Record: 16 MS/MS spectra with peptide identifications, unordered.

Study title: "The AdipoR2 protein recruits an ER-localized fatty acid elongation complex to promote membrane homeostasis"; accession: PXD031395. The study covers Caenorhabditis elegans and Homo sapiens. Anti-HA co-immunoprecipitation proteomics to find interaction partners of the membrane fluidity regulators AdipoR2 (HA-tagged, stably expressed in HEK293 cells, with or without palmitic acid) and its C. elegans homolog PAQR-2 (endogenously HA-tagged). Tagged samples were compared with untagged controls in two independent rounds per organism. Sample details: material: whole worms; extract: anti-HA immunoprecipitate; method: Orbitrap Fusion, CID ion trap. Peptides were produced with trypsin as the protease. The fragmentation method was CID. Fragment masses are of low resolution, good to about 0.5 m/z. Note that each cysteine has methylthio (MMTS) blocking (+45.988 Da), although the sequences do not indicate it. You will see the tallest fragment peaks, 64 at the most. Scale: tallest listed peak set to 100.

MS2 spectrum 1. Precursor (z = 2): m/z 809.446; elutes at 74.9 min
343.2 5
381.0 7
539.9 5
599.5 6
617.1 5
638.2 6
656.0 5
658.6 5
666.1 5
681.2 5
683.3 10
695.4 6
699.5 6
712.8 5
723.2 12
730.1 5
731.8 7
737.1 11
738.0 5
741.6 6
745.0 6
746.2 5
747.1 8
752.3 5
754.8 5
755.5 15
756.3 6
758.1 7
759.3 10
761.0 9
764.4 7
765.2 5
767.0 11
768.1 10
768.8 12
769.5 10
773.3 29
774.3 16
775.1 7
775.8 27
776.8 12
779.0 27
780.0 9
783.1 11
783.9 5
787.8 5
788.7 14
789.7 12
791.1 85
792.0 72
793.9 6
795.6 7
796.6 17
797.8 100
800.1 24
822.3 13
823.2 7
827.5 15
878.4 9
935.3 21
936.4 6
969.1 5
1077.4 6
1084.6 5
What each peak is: 381.0 -> y3 | 723.2 -> y6 | 822.3 -> y7 | 935.3 -> y8 | 695.4 -> y12++ | 343.2 -> b3 | 683.3 -> b6 | 796.6 -> b7 | 666.1 -> b6-NH3 | 878.4 -> b8-NH3 | 823.2 -> y7 iso1 | 936.4 -> y8 iso1
Candidates:
1. IDNLNLIVNDIYAK - 90%
Formula: C73H120N18O23
Intensity explained: 14%
Bonds covered: 6 of 13
Precursor neutral mass: 1616.877 Da

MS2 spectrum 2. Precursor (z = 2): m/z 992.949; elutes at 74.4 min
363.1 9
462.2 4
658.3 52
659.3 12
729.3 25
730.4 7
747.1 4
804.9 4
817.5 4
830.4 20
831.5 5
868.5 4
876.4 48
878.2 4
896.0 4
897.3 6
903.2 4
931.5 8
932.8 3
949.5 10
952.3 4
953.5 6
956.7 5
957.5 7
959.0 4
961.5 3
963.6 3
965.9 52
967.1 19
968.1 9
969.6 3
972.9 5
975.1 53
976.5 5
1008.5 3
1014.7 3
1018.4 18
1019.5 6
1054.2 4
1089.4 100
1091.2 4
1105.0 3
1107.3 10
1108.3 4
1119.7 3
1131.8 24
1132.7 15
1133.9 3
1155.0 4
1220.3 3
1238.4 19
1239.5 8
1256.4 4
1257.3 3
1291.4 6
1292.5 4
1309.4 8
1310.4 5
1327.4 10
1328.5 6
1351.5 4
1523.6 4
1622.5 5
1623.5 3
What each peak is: 363.1 -> y3 | 658.3 -> y6 | 729.3 -> y7 | 830.4 -> y8 | 931.5 -> y9 | 1018.4 -> y10 | 1089.4 -> y11 | 1238.4 -> y12 | 1351.5 -> y13 | 747.1 -> b8 | 1054.2 -> b11 | 1256.4 -> b13 | 1327.4 -> b14 | 1622.5 -> b17 | 878.2 -> b9-H2O | 1309.4 -> b14-H2O | 659.3 -> y6 iso1 | 730.4 -> y7 iso1 | 831.5 -> y8 iso1 | 1019.5 -> y10 iso1 | 1239.5 -> y12 iso1 | 1257.3 -> b13 iso1 | 1328.5 -> b14 iso1 | 1623.5 -> b17 iso1
Candidates:
1. GGVVCGDLCASTTAPVVSTR - 99%
Formula: C79H137N23O28S4
Intensity explained: 48%
Bonds covered: 9 of 19
Precursor neutral mass: 1983.883 Da

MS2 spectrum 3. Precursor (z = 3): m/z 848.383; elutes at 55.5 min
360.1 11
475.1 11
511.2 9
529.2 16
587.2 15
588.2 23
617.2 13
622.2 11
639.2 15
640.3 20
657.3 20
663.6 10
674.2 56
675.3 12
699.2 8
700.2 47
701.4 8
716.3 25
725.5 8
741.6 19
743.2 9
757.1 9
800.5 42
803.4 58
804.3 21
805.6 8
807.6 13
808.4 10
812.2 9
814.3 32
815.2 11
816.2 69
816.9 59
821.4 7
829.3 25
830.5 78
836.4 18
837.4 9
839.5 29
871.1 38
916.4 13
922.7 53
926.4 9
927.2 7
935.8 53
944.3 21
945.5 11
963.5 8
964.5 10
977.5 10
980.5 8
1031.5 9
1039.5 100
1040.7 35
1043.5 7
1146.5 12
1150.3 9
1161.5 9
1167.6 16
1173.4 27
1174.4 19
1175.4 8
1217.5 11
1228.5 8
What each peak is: 360.1 -> y3 | 617.2 -> y6 | 674.2 -> y7 | 803.4 -> y8 | 916.4 -> y9 | 1031.5 -> y10 | 1146.5 -> y11 | 1217.5 -> y12 | 800.5 -> y16++ | 922.7 -> y18++ | 700.2 -> b6 | 944.3 -> b8 | 663.6 -> b12++ | 699.2 -> b13++ | 757.1 -> b14++ | 814.3 -> b15++ | 871.1 -> b16++ | 935.8 -> b17++ | 926.4 -> b8-H2O or b17-H2O++ | 675.3 -> y7 iso1 | 701.4 -> b6 iso1 | 804.3 -> y8 iso1
Candidates:
1. LHCTAQPM(ox)PDGLADDIEGGTVNAR - 90%
Formula: C103H167N31O38S3
Intensity explained: 39%
Bonds covered: 10 of 23
Precursor neutral mass: 2542.127 Da

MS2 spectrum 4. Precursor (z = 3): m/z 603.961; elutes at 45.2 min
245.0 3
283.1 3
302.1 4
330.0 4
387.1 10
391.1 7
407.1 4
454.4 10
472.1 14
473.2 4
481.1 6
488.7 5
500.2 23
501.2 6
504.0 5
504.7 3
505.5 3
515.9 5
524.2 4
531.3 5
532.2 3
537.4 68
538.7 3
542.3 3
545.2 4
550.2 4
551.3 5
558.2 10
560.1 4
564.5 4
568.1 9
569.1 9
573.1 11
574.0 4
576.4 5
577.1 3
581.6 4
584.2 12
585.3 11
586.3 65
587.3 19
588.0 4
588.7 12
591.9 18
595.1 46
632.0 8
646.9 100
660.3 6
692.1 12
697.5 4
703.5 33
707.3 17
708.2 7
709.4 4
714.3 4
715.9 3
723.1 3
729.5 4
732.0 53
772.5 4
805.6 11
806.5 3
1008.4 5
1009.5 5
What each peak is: 660.3 -> y6 | 515.9 -> y9++ | 573.1 -> y10++ | 646.9 -> y11++ | 703.5 -> y12++ | 732.0 -> y13++ | 805.6 -> y14++ | 537.4 -> y14+++ | 387.1 -> b4-H2O | 500.2 -> b5-H2O | 501.2 -> b5-H2O iso1
Candidates:
1. EAFGIM(ox)DQNKDGIIDK - 99%
Formula: C77H124N20O28S
Intensity explained: 43%
Bonds covered: 7 of 15
Precursor neutral mass: 1808.861 Da

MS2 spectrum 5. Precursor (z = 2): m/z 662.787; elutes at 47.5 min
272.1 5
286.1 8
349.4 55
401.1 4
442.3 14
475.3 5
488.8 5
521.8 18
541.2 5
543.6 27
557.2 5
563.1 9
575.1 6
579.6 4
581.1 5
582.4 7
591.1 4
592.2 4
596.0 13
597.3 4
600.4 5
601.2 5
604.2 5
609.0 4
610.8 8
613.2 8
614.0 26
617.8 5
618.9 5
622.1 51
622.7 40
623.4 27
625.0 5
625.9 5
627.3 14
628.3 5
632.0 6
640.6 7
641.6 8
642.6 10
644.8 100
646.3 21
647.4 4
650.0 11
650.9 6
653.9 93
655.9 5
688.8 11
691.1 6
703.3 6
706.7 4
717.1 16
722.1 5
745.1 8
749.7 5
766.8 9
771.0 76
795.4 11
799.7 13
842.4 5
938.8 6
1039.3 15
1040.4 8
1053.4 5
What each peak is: 272.1 -> y2 | 401.1 -> y3 | 1039.3 -> y9 | 286.1 -> b2 | 1053.4 -> b9 | 653.9 -> prec-H2O++ | 1040.4 -> y9 iso1
Candidates:
1. VWTTDTCAEPR - 90%
Formula: C55H85N15O19S2
Intensity explained: 15%
Bonds covered: 3 of 10
Precursor neutral mass: 1323.559 Da

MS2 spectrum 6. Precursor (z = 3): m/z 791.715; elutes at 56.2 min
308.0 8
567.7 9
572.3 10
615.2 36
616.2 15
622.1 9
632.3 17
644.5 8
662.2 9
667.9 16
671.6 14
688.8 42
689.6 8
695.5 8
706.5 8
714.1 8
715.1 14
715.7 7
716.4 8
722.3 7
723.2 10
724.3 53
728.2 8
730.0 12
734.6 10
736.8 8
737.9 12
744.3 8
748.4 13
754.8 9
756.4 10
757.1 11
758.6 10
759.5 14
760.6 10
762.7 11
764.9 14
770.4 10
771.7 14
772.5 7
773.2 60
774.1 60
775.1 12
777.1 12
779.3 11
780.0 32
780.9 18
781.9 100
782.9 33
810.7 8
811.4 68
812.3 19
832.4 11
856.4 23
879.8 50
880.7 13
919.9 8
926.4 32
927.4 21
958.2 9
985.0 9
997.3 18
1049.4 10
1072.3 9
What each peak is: 615.2 -> y5 | 714.1 -> y6 | 811.4 -> y7 | 926.4 -> y8 | 997.3 -> y9 | 567.7 -> b10++ | 632.3 -> b11++ | 688.8 -> b12++ | 724.3 -> b13++ | 781.9 -> b14++ | 879.8 -> b16++ | 1049.4 -> b19++ | 616.2 -> y5 iso1 | 812.3 -> y7 iso1 | 927.4 -> y8 iso1
Candidates:
1. SARGEELM(ox)EDELADPVPEITR - 90%
Formula: C98H161N27O39S
Intensity explained: 43%
Bonds covered: 8 of 20
Precursor neutral mass: 2372.123 Da

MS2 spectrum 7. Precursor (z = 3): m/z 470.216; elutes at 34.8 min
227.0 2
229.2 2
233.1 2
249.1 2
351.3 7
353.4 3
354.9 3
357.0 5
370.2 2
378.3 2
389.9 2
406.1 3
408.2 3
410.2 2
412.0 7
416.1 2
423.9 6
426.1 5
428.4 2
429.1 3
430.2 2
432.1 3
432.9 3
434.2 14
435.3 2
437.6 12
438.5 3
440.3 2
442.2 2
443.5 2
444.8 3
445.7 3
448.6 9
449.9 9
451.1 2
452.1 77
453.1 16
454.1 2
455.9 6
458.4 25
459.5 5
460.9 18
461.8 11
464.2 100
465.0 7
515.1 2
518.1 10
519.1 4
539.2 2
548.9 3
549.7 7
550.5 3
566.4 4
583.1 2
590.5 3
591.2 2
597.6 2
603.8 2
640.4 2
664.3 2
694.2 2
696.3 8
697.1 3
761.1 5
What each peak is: 664.3 -> b5 | 518.1 -> y4 or b4-NH3 | 464.2 -> prec-H2O+++
Candidates:
1. QCEKENLGWQK - 90%
Formula: C59H93N17O19S2
Intensity explained: 24%
Bonds covered: 1 of 10
Precursor neutral mass: 1407.626 Da

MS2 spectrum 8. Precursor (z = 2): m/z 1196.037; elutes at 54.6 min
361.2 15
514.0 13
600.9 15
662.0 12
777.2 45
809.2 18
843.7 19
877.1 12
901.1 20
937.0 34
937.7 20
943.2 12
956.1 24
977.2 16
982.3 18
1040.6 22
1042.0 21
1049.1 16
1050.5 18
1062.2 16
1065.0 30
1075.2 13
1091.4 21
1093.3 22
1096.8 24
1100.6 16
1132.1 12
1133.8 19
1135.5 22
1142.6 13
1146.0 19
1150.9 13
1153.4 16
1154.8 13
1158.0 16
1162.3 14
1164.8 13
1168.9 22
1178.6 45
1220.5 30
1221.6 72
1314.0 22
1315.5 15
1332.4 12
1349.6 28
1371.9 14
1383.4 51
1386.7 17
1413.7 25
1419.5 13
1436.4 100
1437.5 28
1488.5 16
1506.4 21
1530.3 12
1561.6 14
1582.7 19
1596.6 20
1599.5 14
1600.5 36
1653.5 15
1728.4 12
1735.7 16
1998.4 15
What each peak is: 361.2 -> y3 | 662.0 -> y6 | 777.2 -> y7 | 977.2 -> y9 | 1091.4 -> y10 | 1220.5 -> y11 | 1349.6 -> y12 | 1436.4 -> y13 | 1599.5 -> y14 | 1332.4 -> y12-NH3 | 1419.5 -> y13-NH3 | 1153.4 -> b9-H2O | 1596.6 -> b13-H2O | 1437.5 -> y13 iso1
Candidates:
1. EYLEEQYSEENTVDEATTLK - 90%
Formula: C102H155N23O43
Intensity explained: 27%
Bonds covered: 9 of 19
Precursor neutral mass: 2390.059 Da

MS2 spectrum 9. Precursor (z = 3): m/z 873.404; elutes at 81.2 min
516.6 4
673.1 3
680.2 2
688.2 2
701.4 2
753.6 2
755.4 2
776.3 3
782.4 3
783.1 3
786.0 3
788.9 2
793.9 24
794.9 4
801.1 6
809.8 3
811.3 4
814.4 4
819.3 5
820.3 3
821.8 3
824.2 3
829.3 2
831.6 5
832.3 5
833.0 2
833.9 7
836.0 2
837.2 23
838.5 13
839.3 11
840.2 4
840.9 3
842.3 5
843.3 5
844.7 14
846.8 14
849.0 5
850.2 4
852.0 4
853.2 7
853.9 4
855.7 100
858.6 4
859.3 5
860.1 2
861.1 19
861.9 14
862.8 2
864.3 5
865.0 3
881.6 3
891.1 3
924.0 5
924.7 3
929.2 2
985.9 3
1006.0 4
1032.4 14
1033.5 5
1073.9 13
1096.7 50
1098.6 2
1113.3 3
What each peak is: 1032.4 -> y10 | 793.9 -> b15++ | 1033.5 -> y10 iso1
Candidates:
1. AAGATWDPTNQVFNIPCDADAGPIK - 90%
Formula: C114H172N30O37S2
Intensity explained: 9%
Bonds covered: 1 of 24
Precursor neutral mass: 2617.190 Da

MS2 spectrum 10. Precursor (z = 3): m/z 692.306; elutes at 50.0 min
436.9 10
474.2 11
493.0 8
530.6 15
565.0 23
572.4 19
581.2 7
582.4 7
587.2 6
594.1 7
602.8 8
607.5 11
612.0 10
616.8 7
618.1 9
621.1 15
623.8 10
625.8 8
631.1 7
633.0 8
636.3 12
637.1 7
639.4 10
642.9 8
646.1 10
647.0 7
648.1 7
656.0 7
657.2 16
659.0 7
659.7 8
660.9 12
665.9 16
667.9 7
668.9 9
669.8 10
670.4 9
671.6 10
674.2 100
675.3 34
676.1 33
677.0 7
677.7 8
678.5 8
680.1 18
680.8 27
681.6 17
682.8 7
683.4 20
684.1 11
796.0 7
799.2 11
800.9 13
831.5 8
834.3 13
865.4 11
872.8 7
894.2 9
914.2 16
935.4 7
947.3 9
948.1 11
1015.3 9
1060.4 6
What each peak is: 436.9 -> y3 | 636.3 -> y5 | 799.2 -> y6 | 914.2 -> y7 | 1015.3 -> y8 | 621.1 -> y10++ | 493.0 -> b4 | 834.3 -> b7 | 947.3 -> b8 | 474.2 -> b8++ | 1060.4 -> b9 | 530.6 -> b9++ | 581.2 -> b10++ | 618.1 -> y5-H2O | 565.0 -> y4 or y9++
Candidates:
1. TDM(ox)ENQVIITDYAQM(ox)DR - 99%
Formula: C84H135N23O34S2
Intensity explained: 22%
Bonds covered: 8 of 16
Precursor neutral mass: 2073.896 Da

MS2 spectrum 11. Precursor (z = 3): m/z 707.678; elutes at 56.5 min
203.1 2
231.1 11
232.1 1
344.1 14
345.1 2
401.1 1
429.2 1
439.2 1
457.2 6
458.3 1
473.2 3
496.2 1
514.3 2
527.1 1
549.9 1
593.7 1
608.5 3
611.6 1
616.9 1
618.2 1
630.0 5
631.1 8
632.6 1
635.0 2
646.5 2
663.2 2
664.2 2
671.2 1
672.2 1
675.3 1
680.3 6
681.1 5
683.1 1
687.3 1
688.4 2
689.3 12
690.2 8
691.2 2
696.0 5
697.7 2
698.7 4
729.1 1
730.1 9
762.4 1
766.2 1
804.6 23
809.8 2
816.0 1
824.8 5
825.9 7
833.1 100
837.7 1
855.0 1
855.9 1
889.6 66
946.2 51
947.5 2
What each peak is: 646.5 -> y6 | 630.0 -> y12++ | 680.3 -> y13++ | 730.1 -> y14++ | 804.6 -> y15++ | 833.1 -> y16++ | 889.6 -> y17++ | 946.2 -> y18++ | 631.1 -> y18+++ | 231.1 -> b2 | 344.1 -> b3 | 457.2 -> b4 | 663.2 -> b6 | 608.5 -> b12-H2O++ | 458.3 -> b4 iso1
Candidates:
1. TEIIGCVTPDGTEINAGEKK - 90%
Formula: C88H149N23O33S2
Intensity explained: 76%
Bonds covered: 8 of 19
Precursor neutral mass: 2120.012 Da

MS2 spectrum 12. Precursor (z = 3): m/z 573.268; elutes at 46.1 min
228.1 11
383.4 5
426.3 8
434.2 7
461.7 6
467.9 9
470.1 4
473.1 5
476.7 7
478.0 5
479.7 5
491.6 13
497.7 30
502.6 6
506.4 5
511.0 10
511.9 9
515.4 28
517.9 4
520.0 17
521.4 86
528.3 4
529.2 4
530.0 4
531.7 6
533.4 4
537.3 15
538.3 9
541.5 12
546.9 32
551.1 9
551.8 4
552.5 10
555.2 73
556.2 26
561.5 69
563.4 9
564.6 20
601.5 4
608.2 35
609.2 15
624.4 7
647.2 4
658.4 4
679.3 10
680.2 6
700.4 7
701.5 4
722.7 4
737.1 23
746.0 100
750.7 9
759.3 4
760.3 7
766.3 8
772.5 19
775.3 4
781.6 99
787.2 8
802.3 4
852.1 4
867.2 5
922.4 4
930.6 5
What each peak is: 551.1 -> y4 | 608.2 -> y5 | 679.3 -> y6 | 766.3 -> y7 | 434.2 -> y8++ | 746.0 -> y13++ | 497.7 -> y13+++ | 781.6 -> y14++ | 521.4 -> y14+++ | 228.1 -> b3 | 426.3 -> b8++ | 476.7 -> b9++ | 467.9 -> b9-H2O++ | 546.9 -> b11-H2O++ | 772.5 -> b15++ or y14-H2O++ | 609.2 -> y5 iso1
Candidates:
1. GVAPNHFQTSAGNCLR - 99%
Formula: C71H112N24O22S2
Intensity explained: 49%
Bonds covered: 7 of 15
Precursor neutral mass: 1716.782 Da

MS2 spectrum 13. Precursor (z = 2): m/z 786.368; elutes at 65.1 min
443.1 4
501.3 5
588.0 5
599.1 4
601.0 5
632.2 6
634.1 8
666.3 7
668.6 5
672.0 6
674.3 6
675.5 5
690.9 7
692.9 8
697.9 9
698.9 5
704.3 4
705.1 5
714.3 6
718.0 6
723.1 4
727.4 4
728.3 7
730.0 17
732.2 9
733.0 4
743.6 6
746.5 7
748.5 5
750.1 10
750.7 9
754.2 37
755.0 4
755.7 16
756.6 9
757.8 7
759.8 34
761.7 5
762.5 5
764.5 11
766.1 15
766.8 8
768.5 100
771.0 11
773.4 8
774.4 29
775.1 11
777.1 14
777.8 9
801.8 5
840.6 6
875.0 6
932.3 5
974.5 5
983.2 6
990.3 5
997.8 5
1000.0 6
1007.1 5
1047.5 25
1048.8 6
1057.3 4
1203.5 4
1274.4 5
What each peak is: 728.3 -> y6 | 990.3 -> y8 | 1047.5 -> y9 | 1203.5 -> y11 | 730.0 -> y14++
Candidates:
1. LPSAGVGDM(ox)FVCSVK - 90%
Formula: C67H110N16O21S3
Intensity explained: 9%
Bonds covered: 5 of 14
Precursor neutral mass: 1570.721 Da

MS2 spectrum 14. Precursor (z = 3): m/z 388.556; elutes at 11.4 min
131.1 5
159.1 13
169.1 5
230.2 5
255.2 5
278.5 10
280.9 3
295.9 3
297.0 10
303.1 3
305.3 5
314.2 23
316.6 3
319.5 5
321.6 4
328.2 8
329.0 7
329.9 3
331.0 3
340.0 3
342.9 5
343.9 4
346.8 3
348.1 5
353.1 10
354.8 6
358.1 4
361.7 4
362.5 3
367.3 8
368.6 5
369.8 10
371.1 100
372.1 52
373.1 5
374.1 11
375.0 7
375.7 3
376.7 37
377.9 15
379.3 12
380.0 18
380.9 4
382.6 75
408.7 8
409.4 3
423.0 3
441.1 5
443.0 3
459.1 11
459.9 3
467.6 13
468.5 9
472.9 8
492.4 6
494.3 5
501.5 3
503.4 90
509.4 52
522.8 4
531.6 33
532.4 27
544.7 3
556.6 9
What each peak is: 353.1 -> y6++ | 503.4 -> y9++ | 531.6 -> y10++ | 159.1 -> b2 | 328.2 -> b7++ | 376.7 -> b8++ | 131.1 -> a2 | 278.5 -> b6++ or y7+++ | 509.4 -> y4 or b10++ | 382.6 -> prec-H2O+++
Candidates:
1. TGATQPVPHKK - 99%
Formula: C51H86N16O15
Intensity explained: 40%
Bonds covered: 5 of 10
Precursor neutral mass: 1162.646 Da

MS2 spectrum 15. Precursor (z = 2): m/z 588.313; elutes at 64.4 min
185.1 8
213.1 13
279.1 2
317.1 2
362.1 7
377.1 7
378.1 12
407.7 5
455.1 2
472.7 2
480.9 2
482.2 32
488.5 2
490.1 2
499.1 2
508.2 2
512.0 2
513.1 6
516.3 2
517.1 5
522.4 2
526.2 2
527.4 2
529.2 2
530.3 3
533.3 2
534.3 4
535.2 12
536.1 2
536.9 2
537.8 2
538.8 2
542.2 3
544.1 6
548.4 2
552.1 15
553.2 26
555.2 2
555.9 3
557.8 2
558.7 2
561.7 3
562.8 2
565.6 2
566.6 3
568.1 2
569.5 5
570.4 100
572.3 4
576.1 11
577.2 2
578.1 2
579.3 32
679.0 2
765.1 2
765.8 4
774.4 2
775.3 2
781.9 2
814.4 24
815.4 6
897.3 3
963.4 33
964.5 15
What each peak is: 814.4 -> y8 | 407.7 -> y8++ | 963.4 -> y9 | 482.2 -> y9++ | 213.1 -> b2 | 362.1 -> b3 | 572.3 -> b5 | 185.1 -> a2 | 579.3 -> prec-H2O++ | 815.4 -> y8 iso1 | 964.5 -> y9 iso1
Candidates:
1. VICPIAEVGTK - 95%
Formula: C51H90N12O15S2
Intensity explained: 37%
Bonds covered: 3 of 10
Precursor neutral mass: 1174.611 Da

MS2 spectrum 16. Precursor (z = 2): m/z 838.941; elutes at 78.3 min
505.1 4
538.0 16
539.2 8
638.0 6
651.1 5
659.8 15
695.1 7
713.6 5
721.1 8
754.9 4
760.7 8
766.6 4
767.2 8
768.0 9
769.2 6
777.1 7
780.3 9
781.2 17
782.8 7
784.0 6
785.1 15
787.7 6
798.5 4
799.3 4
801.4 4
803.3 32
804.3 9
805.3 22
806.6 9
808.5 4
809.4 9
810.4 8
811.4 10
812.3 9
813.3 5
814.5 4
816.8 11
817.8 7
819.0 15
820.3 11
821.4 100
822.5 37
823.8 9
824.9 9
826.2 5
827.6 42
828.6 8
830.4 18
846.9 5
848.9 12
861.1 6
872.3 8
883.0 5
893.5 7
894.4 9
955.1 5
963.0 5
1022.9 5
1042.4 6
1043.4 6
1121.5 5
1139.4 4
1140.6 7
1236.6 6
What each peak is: 780.3 -> y6 | 893.5 -> y7 | 768.0 -> y13++ | 803.3 -> y14++ | 1121.5 -> b11-H2O | 1236.6 -> b12-H2O
Candidates:
1. AADLADNLIEIDLYK - 90%
Formula: C75H121N17O26
Intensity explained: 10%
Bonds covered: 4 of 14
Precursor neutral mass: 1675.867 Da